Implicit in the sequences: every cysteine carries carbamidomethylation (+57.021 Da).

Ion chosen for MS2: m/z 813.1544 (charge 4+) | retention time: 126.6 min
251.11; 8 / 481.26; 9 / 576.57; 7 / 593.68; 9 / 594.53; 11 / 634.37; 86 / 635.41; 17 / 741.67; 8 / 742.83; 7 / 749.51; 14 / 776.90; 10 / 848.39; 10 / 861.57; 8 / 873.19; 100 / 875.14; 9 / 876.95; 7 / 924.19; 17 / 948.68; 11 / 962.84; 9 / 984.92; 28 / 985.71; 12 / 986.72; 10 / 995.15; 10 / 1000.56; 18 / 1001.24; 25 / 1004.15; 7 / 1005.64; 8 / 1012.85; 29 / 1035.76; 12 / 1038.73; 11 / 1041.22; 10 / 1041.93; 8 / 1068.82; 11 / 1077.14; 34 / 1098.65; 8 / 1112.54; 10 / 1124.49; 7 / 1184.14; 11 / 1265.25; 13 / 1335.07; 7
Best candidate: HLDDLKGTFAALSELHCDKLHVDPENFK
Posterior probability: 0.90
Modified residues: only the fixed ones; Formula: C144H221N39O45S; Cleavages seen: 11 of 27; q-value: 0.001; Protein's organism: Bos taurus; Observed mass: 3248.588 Da; Residues the ladder does not order: H1-L2, K6-F9, S13-H16, C17-D18, K19-H21, P24-K28
What each peak is:
- 634.37: y5
- 749.51: y6
- 848.39: y7
- 984.92: y16++
- 1041.22: y17++
- 1112.54: y19++
- 924.19: y24+++
- 251.11: b2
- 481.26: b4
- 594.53: b5
- 875.14: b16++
- 1012.85: b18++
- 873.19: b23+++
- 1124.49: b20-H2O++
- 635.41: y5 13C

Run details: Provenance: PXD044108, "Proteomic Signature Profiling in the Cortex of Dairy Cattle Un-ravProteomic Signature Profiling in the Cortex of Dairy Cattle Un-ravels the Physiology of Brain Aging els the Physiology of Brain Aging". Organism(s): Bos taurus. Conditions of this sample: material: brain cortex; health: healthy; treatment: aged (16-24 years). The sample was digested using trypsin. Tandem mass spectra were obtained on LTQ Orbitrap by means of CID fragmentation. Low-resolution MS/MS; allow 0.5 m/z on fragment masses.